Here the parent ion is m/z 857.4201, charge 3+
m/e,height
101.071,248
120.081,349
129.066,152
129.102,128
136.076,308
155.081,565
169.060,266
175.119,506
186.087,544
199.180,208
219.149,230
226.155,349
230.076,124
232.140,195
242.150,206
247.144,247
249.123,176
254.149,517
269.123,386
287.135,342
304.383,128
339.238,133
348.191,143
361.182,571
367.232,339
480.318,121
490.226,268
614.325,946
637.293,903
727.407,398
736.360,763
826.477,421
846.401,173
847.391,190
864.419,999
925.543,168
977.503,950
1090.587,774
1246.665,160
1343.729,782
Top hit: GQTFTTYADNQPGVLIQVFEGER
Probability: 99%
Alternative assignments: none found
Precursor mass error: -2.5 ppm; Cleavages seen: 12 of 22; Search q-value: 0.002; Neutral mass: 2569.238 Da
Annotated peaks:
ion	m/z
y1	175.119
y3	361.182
y4	490.226
y5	637.293
y6	736.360
y7	864.419
y8	977.503
y9	1090.587
y11	1246.665
y12	1343.729
b2	186.087
b3	287.135
y7-H2O	846.401
y7-NH3	847.391
b2-NH3	169.060
b3-H2O	269.123
internal PG	155.081
internal VF-CO	219.149
internal DN	230.076
internal IQ	242.150
internal VF	247.144
internal TF	249.123
internal PGV	254.149
internal PGVL	367.232
internal PGVLI	480.318
immonium Q	101.071
immonium F	120.081
immonium Y	136.076

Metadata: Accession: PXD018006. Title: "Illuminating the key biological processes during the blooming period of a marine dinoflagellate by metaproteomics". Organism of origin: Prorocentrum donghaiense. Recorded for this sample: material: cells (field phytoplankton); setting: coastal sea, dinoflagellate bloom area; extract: tryptic peptides, high-pH reversed-phase fraction. Protease used: trypsin. Instrument: Q Exactive HF; fragmentation: HCD.